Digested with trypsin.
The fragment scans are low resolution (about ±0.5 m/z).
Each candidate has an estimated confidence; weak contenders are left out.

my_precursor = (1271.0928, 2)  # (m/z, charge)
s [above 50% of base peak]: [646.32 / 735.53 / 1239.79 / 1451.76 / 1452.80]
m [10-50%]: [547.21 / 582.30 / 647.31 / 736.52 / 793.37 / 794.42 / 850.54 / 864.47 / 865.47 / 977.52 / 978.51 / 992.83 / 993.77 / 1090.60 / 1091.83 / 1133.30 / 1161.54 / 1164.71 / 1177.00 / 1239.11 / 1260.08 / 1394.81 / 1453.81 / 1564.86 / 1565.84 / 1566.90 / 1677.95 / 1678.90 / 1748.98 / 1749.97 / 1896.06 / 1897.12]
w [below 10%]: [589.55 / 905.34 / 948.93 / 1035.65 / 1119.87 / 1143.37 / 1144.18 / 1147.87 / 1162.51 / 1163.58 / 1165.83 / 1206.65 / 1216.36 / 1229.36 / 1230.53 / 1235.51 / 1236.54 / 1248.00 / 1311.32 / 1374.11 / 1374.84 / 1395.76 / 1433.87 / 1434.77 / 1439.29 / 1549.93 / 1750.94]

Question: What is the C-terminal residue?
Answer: Residue: lysine (K).

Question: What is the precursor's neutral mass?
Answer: 2540.171 Da, obtained as 2 × (m/z − 1.00728).

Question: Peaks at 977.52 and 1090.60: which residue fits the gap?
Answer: The spacing of 113.08 matches leucine or isoleucine (L/I), whose residue mass is 113.08.

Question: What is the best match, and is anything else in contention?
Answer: {"[Acetyl]-M[Oxidation]DQNVFALLGDDENADPHVLAAK": "confident, 99%"}

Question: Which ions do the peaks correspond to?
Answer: 735.53 (y7+) | 850.54 (y8+) | 1035.65 (y10+) | 1164.71 (y11+) | 1394.81 (y13+) | 1451.76 (y14+) | 1564.86 (y15+) | 1677.95 (y16+) | 1748.98 (y17+) | 1896.06 (y18+) | 1177.00 (y22++) | 547.21 (b4+) | 646.32 (b5+) | 793.37 (b6+) | 864.47 (b7+) | 977.52 (b8+) | 1090.60 (b9+) | 1433.87 (y14-H2O+) | 1434.77 (y14-NH3+) | 647.31 (b5+ isotope) | 736.52 (y7+ isotope) | 794.42 (b6+ isotope) | 865.47 (b7+ isotope) | 978.51 (b8+ isotope) | 1165.83 (y11+ isotope) | 1395.76 (y13+ isotope) | 1452.80 (y14+ isotope) | 1565.84 (y15+ isotope) | 1678.90 (y16+ isotope) | 1749.97 (y17+ isotope) | 1897.12 (y18+ isotope)

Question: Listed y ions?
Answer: y7, y8, y10, y11, y13, y14, y15, y16, y17, y18 and y22.